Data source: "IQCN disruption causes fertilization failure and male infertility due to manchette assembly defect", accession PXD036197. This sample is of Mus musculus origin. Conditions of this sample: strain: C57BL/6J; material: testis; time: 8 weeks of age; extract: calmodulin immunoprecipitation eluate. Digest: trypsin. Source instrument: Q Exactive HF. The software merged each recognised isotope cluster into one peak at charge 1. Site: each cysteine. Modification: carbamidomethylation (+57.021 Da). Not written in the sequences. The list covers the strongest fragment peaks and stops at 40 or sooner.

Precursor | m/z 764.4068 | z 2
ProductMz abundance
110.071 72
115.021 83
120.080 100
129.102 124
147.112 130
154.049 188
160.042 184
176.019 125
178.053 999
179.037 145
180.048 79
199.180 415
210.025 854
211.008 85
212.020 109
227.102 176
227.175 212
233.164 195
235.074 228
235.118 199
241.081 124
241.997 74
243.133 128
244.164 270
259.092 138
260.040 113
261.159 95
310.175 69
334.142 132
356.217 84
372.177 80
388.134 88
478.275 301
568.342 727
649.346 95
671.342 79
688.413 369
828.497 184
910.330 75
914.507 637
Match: LLEEEPEPLPHPK
Chance of being right: 0.99
Mods: none | Calculated mass: 1526.7981 Da | Bonds covered: 7 of 12 | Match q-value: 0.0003 | Source protein: Centrosomal protein of 131 kDa (Cep131, Q62036) | Residues: 451-463 | Order not shown by the fragments: P6-E7, P8-L9, P10-H11
Peak identities:
- imm(H), 110.071
- y1-H2O, 129.102
- y1, 147.112
- a2, 199.180
- b2, 227.175
- y2, 244.164
- b3, 356.217
- internal LEE, 372.177
- internal EEE, 388.134
- y4, 478.275
- y6, 688.413
- y8, 914.507